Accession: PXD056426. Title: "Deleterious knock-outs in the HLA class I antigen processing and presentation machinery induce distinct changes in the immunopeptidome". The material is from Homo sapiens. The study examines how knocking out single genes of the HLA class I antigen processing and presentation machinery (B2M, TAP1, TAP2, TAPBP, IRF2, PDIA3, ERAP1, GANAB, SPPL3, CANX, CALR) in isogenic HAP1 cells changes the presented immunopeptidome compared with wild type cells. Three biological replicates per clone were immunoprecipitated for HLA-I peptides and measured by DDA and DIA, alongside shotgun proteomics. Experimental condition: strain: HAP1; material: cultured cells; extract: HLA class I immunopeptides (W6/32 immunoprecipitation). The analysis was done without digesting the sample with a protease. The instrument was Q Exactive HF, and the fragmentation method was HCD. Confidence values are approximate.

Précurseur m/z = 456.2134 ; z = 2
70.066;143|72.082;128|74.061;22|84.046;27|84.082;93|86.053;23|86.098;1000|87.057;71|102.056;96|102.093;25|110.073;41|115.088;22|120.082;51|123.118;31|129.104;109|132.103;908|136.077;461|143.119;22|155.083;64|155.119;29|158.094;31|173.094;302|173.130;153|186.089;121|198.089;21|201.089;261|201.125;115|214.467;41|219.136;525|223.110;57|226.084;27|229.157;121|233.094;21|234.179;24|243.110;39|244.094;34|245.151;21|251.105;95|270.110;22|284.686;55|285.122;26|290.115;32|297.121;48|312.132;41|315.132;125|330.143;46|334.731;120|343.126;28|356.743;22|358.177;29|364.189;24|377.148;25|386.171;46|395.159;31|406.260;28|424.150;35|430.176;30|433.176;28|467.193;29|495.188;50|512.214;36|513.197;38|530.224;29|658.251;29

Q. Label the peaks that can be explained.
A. 132.103 [y1+]; 219.136 [y2+]; 201.089 [b2+]; 315.132 [b3+]; 386.171 [b4+]; 530.224 [b6+]; 201.125 [y2-H2O+]; 364.189 [y3-H2O+]; 297.121 [b3-H2O+]; 512.214 [b6-H2O+]; 513.197 [b6-NH3+]; 173.094 [a2+]; 358.177 [a4+]; 158.094 [int. NA-CO]; 186.089 [int. NA]; 223.110 [int. SY-CO]; 226.084 [int. EN-H2O]; 233.094 [int. SY-H2O]; 243.110 [int. NAG]; 244.094 [int. EN]; 251.105 [int. SY]; 330.143 [int. NAGS]; 395.159 [int. GSYS]; 84.046 [imm. E-H2O]; 86.098 [imm. L/I]; 87.057 [imm. N]; 102.056 [imm. E]; 136.077 [imm. Y]

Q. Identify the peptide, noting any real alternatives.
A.
#1 AENAGSYSL (0.99)

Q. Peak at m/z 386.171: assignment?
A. That's b4+ at m/z 386.171, in other words the first 4 residues (AENA), charge 1+.